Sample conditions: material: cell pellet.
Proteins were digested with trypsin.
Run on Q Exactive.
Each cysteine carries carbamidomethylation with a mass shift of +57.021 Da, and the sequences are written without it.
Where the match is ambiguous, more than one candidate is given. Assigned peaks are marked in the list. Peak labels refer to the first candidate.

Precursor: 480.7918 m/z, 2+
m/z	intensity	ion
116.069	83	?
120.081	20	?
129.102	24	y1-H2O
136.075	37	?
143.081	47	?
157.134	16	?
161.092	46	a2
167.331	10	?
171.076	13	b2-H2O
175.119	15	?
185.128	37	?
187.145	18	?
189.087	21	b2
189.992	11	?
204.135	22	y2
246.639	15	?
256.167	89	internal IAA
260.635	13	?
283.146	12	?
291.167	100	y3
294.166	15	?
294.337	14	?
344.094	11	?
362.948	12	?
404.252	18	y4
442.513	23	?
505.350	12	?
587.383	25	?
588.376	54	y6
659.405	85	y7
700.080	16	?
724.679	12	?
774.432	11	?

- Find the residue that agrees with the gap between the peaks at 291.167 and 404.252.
  The spacing of 113.085 matches leucine or isoleucine (L/I), whose residue mass is 113.084.

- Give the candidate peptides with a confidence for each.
  STIAALLSGK - 99%